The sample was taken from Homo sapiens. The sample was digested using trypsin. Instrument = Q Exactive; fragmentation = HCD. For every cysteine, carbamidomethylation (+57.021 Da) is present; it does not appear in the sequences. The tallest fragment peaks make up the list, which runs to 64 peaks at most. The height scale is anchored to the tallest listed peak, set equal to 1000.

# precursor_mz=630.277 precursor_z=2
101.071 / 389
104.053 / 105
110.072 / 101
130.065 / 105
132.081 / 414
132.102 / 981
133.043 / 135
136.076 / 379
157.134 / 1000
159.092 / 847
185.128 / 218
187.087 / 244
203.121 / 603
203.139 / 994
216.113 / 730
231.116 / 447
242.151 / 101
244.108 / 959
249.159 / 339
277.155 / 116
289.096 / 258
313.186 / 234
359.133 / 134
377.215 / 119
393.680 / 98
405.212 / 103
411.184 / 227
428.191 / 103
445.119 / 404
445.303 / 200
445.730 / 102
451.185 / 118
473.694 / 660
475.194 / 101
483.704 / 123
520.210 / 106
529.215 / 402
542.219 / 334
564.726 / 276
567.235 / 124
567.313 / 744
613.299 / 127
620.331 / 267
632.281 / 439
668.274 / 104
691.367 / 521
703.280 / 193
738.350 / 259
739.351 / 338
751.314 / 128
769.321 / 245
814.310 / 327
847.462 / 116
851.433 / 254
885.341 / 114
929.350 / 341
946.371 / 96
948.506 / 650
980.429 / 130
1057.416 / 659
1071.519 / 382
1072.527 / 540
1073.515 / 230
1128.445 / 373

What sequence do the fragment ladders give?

The precursor is at m/z 630.277, its charge is 2+, and its neutral mass is 1258.539 Da.

Reading the b ions from the N-terminus, with a proton (1.007) as the start:
b2 244.108: +243.101 = a gap (could be D + Q, or E + N, or G + W, in either order)
b3 359.133: +115.025 = D
b5 567.235: +208.102 = a gap (could be A + H, in either order)
b6 668.274: +101.039 = T
b7 769.321: +101.047 = T
b8 929.350: +160.029 = C(+57.02)
b9 1057.416: +128.066 = Q
b10 1128.445: +71.029 = A
Gap between the last b ion and the whole peptide (MH+, less water): 113.09 = L/I

From these steps alone: [243.101 Da]D[208.102 Da]TTCQAL. Leu and Ile weigh the same, so both are written L.

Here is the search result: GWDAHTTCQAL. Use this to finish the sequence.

243.101: GW, 243.101 by calculation
208.102: AH, 208.096 by calculation
The whole peptide comes to 1258.540 Da, against 1258.539 measured.

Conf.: near certain
Peak annotations: Imm-Q = 101.07; Imm-H = 110.07; y1 = 132.10; Imm-C(cam) = 133.04; Imm-W = 159.09; y2-H2O = 185.13; y2 = 203.14; a2 = 216.11; b2 = 244.11; y3-H2O = 313.19; b3 = 359.13; b9-H2O++ = 520.21; b9++ = 529.22; b10++ = 564.73; b5 = 567.24; b6 = 668.27; b7-H2O = 751.31; b7 = 769.32; b8 = 929.35; b9 = 1057.42; b10 = 1128.45